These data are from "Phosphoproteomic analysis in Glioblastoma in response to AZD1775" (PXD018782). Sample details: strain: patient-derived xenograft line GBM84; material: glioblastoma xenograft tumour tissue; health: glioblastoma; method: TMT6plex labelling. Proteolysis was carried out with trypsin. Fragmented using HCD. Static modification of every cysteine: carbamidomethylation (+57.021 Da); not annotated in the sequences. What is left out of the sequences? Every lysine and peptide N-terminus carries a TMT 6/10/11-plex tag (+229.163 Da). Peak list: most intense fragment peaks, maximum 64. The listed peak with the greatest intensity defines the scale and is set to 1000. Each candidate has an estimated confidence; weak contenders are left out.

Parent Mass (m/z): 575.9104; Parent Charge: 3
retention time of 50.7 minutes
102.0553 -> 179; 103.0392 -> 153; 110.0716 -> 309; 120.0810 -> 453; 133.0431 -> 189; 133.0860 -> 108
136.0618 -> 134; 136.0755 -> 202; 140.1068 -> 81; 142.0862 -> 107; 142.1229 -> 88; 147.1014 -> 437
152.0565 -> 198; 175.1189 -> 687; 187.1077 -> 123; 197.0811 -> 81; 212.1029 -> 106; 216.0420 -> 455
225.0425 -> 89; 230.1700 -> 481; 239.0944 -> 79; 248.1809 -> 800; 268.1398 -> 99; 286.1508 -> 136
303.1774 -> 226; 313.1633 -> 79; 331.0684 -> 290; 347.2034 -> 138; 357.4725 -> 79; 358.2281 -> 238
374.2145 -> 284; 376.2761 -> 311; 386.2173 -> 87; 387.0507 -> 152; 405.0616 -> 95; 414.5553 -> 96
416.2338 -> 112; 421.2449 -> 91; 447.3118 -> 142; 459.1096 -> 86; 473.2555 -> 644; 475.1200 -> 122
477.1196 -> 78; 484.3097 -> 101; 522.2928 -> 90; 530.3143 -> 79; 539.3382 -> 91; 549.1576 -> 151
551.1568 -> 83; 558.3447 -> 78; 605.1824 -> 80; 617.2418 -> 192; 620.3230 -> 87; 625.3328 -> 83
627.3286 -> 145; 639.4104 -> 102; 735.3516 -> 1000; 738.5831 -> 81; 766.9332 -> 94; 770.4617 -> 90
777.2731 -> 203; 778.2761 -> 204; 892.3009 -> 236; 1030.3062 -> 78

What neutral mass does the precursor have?
1724.709 Da, the result of (m/z minus 1.00728) times 3.

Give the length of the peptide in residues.
Length: 11 residues.

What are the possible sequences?
QDFDVDCY[Phospho]AQR
Probability: 99%

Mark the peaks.
175.1189 y1, 303.1774 y2, 374.2145 y3, 617.2418 y4, 777.2731 y5, 892.3009 y6, 358.2281 b1, 473.2555 b2, 620.3230 b3, 735.3516 b4, 286.1508 y2-NH3, 120.0810 immonium F, 133.0431 immonium C(cam), 136.0755 immonium Y, 216.0420 immonium Y(ph), 230.1700 tag ion, 778.2761 y5 isotope

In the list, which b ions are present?
b1, b2, b3 and b4.

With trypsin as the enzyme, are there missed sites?
The peptide contains none.